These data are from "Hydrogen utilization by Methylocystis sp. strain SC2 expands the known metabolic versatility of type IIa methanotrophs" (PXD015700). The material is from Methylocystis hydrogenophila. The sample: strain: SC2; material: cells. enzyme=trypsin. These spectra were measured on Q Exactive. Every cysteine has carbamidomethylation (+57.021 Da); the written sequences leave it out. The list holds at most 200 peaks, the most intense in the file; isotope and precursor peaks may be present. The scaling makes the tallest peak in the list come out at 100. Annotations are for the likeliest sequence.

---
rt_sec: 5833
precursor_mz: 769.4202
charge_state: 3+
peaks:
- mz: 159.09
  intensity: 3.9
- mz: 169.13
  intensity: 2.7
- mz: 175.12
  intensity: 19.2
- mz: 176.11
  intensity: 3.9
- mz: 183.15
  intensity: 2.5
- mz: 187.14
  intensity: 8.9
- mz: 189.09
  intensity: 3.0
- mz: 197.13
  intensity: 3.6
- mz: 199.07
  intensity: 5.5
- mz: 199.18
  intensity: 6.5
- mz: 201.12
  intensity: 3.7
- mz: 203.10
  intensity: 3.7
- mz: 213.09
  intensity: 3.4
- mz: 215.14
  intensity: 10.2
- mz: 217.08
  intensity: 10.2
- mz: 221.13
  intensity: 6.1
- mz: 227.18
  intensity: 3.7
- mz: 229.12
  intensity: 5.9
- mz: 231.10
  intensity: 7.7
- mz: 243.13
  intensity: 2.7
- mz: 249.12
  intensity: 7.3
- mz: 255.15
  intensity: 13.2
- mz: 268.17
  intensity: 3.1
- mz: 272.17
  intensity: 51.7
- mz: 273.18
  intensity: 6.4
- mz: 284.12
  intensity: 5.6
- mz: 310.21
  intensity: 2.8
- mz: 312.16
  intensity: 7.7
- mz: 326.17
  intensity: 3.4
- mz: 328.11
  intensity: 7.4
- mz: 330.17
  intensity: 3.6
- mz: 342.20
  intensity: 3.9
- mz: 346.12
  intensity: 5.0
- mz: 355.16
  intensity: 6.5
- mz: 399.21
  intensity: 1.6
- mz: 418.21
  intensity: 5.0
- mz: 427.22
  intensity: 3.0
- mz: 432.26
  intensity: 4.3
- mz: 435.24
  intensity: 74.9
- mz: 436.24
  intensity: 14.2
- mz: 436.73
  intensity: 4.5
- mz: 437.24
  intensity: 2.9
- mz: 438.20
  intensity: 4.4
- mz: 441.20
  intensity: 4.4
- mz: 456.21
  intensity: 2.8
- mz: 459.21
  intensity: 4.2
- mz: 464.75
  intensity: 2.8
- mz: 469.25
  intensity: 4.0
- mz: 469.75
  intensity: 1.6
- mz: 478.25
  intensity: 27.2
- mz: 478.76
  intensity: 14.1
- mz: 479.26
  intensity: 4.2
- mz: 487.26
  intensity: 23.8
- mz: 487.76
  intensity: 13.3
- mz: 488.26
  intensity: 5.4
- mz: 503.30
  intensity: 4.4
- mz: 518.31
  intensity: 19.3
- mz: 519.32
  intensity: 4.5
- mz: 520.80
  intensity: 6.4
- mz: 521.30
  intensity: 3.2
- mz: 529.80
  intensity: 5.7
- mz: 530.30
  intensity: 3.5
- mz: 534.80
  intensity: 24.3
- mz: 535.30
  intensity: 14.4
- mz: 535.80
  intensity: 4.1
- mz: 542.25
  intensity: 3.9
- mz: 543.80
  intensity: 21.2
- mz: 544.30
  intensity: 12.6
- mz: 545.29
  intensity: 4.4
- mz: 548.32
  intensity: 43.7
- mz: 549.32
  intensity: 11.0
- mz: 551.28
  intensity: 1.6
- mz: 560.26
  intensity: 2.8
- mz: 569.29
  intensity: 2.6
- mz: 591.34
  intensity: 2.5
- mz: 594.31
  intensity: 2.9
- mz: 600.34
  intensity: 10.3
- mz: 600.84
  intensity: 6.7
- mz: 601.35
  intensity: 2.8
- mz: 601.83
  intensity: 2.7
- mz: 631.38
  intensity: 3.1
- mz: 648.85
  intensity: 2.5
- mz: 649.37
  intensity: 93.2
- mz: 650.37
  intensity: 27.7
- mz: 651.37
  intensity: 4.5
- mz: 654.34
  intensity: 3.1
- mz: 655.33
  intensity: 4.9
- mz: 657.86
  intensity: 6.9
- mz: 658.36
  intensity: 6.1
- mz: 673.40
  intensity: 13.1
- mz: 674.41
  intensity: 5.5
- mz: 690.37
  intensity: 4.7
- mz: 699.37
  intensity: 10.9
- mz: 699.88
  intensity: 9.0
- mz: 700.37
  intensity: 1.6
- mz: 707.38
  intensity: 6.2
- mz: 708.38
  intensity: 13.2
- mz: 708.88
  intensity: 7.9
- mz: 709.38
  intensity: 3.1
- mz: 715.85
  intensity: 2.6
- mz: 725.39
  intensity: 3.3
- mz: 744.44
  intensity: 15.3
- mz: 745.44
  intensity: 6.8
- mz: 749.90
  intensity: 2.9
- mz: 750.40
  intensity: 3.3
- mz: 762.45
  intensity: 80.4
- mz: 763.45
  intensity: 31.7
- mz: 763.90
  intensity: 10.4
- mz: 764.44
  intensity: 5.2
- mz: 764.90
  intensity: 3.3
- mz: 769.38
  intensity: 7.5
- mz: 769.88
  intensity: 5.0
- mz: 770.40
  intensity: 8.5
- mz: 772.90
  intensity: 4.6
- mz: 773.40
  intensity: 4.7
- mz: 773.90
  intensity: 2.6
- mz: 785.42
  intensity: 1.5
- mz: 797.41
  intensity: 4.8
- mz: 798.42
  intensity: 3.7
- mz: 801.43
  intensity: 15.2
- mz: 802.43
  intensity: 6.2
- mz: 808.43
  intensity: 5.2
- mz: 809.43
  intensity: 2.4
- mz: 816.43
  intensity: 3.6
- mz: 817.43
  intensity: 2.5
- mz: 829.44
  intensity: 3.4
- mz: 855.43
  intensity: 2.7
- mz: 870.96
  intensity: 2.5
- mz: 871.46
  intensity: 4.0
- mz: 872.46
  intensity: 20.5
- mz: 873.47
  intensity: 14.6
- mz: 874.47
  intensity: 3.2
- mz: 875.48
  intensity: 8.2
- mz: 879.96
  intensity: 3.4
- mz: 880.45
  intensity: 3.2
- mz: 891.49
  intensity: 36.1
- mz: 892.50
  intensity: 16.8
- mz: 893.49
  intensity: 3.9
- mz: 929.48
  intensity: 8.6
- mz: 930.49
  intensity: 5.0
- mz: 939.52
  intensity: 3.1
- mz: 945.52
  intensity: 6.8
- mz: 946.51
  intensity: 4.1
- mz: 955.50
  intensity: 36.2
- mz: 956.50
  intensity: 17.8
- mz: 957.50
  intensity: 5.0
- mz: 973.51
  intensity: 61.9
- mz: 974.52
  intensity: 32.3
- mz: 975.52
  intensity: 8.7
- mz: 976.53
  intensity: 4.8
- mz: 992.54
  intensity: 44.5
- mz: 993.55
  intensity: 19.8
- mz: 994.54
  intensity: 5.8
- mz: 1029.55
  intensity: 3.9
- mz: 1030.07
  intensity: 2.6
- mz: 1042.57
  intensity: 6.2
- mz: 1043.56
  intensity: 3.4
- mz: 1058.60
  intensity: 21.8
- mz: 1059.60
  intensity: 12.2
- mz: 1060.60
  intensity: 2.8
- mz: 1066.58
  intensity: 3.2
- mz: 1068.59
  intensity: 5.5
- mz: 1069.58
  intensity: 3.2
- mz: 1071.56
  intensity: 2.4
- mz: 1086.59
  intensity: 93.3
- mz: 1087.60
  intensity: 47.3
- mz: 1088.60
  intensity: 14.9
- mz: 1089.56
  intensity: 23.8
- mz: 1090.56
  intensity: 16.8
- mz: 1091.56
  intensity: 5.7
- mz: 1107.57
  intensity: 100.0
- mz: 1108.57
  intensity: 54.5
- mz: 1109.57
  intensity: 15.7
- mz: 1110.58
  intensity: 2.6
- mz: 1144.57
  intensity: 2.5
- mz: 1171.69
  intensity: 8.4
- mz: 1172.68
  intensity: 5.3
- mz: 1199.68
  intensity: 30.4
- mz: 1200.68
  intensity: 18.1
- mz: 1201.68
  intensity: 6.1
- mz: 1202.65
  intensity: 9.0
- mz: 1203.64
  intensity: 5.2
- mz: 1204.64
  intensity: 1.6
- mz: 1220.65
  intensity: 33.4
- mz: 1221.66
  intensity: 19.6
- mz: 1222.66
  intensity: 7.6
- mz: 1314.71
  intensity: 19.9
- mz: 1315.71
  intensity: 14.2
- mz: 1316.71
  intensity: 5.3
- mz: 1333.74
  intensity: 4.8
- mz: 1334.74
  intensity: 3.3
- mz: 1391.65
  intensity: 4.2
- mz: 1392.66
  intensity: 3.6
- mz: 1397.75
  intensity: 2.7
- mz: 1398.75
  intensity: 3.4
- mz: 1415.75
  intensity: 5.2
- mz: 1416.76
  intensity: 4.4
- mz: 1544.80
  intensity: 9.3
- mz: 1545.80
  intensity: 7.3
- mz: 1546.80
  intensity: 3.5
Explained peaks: 175.12 y1, 187.14 int(TL-28), 189.09 int(DT-28), 197.13 int(TL-18), 199.07 int(DT-18), 199.18 int(LI-28), 201.12 int(ID-28), 203.10 int(TE-28), 213.09 int(TE-18), 215.14 int(TL), 217.08 int(DT), 221.13 a2, 227.18 int(LI), 229.12 int(ID), 231.10 int(TE), 243.13 int(EL), 249.12 b2, 255.15 y2-17, 272.17 y2, 273.18 y2 iso1, 284.12 int(PGE), 312.16 int(IDT-18), 328.11 int(DTE-18), 330.17 int(IDT), 342.20 int(LID), 346.12 int(DTE), 355.16 int(PGEA), 418.21 y3-17, 435.24 y3, 436.24 y3 iso1, 436.73 b8^2, 437.24 b8^2 iso1, 456.21 int(PGEAT), 459.21 int(IDTE), 478.25 b9-18^2, 478.76 b9-18^2 iso1, 479.26 b9-18^2 iso2, 487.26 b9^2, 487.76 b9^2 iso1, 488.26 b9^2 iso2, 518.31 b4, 530.30 y4-18, 534.80 b10-18^2, 535.30 b10-18^2 iso1, 535.80 b10-18^2 iso2, 543.80 b10^2, 544.30 b10^2 iso1, 548.32 y4, 549.32 y4 iso1, 569.29 int(PGEATL), 591.34 b11-18^2, 600.34 b11^2, 600.84 b11^2 iso1, 601.35 b11^2 iso2, 648.85 b12-18^2, 649.37 y5, 650.37 y5 iso1, 651.37 y5 iso2, 657.86 b12^2, 658.36 b12^2 iso1, 699.37 b13-18^2, 699.88 b13-18^2 iso1, 700.37 b13-18^2 iso2, 708.38 b13^2, 708.88 b13^2 iso1, 709.38 b13^2 iso2, 744.44 y6-18, 745.44 y6-18 iso1, 762.45 y6, 763.45 y6 iso1, 763.90 b14-18^2, 772.90 b14^2, 773.40 b14^2 iso1, 773.90 b14^2 iso2, 801.43 b7, 802.43 b7 iso1, 829.44 b15^2, 855.43 b8-17, 870.96 b16-18^2, 871.46 b16-17^2, 872.46 b8, 873.47 b8 iso1, 874.47 b8 iso2, 879.96 b16^2, 880.45 b16^2 iso1, 891.49 y7, 892.50 y7 iso1, 945.52 a9, 955.50 b9-18, 956.50 b9-18 iso1, 957.50 b9-18 iso2, 973.51 b9, 974.52 b9 iso1, 975.52 b9 iso2, 976.53 b9 iso3, 992.54 y8, 993.55 y8 iso1, 994.54 y8 iso2, 1058.60 a10, 1059.60 a10 iso1, 1060.60 a10 iso2, 1068.59 b10-18, 1086.59 b10, 1087.60 b10 iso1, 1088.60 b10 iso2, 1089.56 y9-18, 1090.56 y9-18 iso1, 1091.56 y9-18 iso2, 1107.57 y9, 1108.57 y9 iso1, 1109.57 y9 iso2, 1110.58 y9 iso3, 1171.69 a11, 1199.68 b11, 1200.68 b11 iso1, 1201.68 b11 iso2, 1202.65 y10-18, 1203.64 y10-17, 1204.64 y10-17 iso1, 1220.65 y10, 1221.66 y10 iso1, 1222.66 y10 iso2, 1314.71 b12, 1315.71 b12 iso1, 1316.71 b12 iso2, 1333.74 y11, 1334.74 y11 iso1, 1397.75 b13-18, 1398.75 b13-18 iso1, 1415.75 b13, 1416.76 b13 iso1, 1544.80 b14, 1545.80 b14 iso1, 1546.80 b14 iso2
Putative peptide: FTLRPGEATLIDTELTLYPR, near certain, 99%
Modified residues: none | Molecular formula: C105H168N26O32 | Error: +3.0 ppm | Bond coverage: 15 of 19 | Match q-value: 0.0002 | Residues the ladder does not order: F1-T2, L3-R4, P5-E7